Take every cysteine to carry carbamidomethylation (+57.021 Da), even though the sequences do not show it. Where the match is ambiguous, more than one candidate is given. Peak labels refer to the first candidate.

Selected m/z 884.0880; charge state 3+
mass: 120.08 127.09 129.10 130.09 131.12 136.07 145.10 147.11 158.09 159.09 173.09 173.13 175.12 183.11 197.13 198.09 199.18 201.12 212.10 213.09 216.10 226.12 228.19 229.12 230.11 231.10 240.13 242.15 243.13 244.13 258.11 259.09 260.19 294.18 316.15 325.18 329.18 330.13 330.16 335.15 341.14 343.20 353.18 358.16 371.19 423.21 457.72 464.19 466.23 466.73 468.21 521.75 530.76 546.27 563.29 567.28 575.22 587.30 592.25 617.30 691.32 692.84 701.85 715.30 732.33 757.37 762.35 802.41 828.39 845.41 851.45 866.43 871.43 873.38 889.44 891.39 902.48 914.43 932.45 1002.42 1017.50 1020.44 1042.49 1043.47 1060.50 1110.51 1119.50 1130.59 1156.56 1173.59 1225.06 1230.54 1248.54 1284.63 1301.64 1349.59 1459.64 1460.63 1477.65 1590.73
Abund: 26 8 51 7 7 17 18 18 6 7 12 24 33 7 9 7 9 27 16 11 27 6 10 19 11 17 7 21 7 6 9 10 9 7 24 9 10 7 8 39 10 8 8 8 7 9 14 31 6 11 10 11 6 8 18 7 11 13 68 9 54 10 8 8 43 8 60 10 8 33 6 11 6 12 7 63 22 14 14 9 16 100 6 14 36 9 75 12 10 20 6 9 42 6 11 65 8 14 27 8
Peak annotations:
y1-NH3: 158.09
int(LS-CO): 173.13
y1: 175.12
int(LS-H2O): 183.11
int(SQ-H2O): 198.09
int(LS): 201.12
int(QT-H2O): 212.10
int(TE-H2O): 213.09
int(SQ): 216.10
int(DL): 229.12
int(QT): 230.11
int(TE): 231.10
int(QL): 242.15
int(QE): 258.11
int(EE): 259.09
int(DLS): 316.15
int(LQT-H2O): 325.18
int(LSQ): 329.18
int(EEA): 330.13
int(TEV): 330.16
y2: 335.15
int(LQT): 343.20
b6-NH3++: 358.16
b7++: 423.21
b8-H2O++: 457.72
y3: 464.19
b8++: 466.73
b9-H2O++: 521.75
b9++: 530.76
b4: 546.27
y4-NH3: 575.22
b10++: 587.30
y4: 592.25
b5: 617.30
y5: 691.32
b12-H2O++: 692.84
b12++: 701.85
b6-NH3: 715.30
b6: 732.33
b13-H2O++: 757.37
y6: 762.35
b7-NH3: 828.39
b7: 845.41
y7-H2O: 873.38
y7: 891.39
b8-H2O: 914.43
b8: 932.45
y8-H2O: 1002.42
y8: 1020.44
b9-H2O: 1042.49
b9-NH3: 1043.47
b9: 1060.50
y19++: 1110.51
y9: 1119.50
b10-NH3: 1156.56
b10: 1173.59
y10-H2O: 1230.54
y10: 1248.54
b11: 1301.64
y11: 1349.59
y12-H2O: 1459.64
y12-NH3: 1460.63
y12: 1477.65
y13: 1590.73
Assignment: (carb)-KKMDADLSQLQTEVEEAVQECR
Conf.: moderate
Lower-ranked matches: KK(carb)MDADLSQLQTEVEEAVQECR (very weak)
Protein match: Myosin-7 (MYH7, P12883); Residues: 1728-1749; Organism: Homo sapiens

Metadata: The sample is from Homo sapiens. Sample conditions: clinical group: histologically normal; time: fetal; material: heart; extract: basic reversed-phase peptide fractionation; method: basic reversed-phase fractionation, LTQ Orbitrap Elite; fraction: 29. Proteins were subjected to digestion with trypsin. Fragmented by HCD.